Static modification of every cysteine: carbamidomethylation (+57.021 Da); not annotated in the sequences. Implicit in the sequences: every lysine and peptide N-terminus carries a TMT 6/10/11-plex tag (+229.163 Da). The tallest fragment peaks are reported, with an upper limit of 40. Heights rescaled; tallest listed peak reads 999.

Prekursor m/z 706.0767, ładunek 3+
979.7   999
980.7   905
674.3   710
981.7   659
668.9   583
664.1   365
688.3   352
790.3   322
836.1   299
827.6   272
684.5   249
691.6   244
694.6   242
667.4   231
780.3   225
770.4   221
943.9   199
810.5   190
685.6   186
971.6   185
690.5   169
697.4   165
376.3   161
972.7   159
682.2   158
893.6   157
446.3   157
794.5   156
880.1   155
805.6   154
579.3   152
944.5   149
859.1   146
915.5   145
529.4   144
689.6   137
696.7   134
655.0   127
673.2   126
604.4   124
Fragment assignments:
376.3 y1
827.6 y5
664.1 y9 2+
836.1 y12 2+
893.6 y13 2+
446.3 b2
790.3 b5
810.5 y5-NH3
Putative peptide: TDESQPW[+3.9949]VLPVVRK (confidence 35%)

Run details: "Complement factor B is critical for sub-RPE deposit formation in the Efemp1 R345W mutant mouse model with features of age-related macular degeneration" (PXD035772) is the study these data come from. The biological source of the sample is Mus musculus. Digestion protease: trypsin. Spectra from Orbitrap Fusion Lumos, fragmentation method CID. Expect fragment mass errors of up to 0.5 m/z.